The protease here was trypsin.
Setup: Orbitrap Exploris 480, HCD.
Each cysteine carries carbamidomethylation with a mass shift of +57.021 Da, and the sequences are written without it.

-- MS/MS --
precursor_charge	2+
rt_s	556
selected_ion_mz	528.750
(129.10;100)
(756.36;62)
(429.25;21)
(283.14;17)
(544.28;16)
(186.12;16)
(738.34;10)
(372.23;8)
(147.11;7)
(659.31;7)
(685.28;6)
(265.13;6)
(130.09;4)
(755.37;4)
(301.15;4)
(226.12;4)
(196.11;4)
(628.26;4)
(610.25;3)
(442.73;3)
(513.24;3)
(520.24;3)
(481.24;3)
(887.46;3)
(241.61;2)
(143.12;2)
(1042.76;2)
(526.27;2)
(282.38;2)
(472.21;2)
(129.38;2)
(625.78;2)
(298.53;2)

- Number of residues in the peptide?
  A total of 10 residues.

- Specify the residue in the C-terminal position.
  That is lysine (K).

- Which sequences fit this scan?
  #1 DGKPDN[+0.9840]GPQK - firm

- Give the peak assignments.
  129.10 [y_1-H2O], 130.09 [y_1-NH3], 147.11 [y_1], 186.12 [internal-GK], 226.12 [internal-PQ], 283.14 [b_3-H2O], 301.15 [b_3], 372.23 [y_3], 429.25 [y_4], 442.73 [y_8^2], 513.24 [b_5], 520.24 [precursor-NH3^2], 544.28 [y_5], 610.25 [b_6-H2O], 628.26 [b_6], 659.31 [y_6], 685.28 [b_7], 738.34 [y_7-H2O], 756.36 [y_7]

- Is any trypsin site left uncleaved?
  No.

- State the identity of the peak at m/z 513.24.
  mz=513.24; ion=b_5; description=the first 5 residues (DGKPD), charge 1+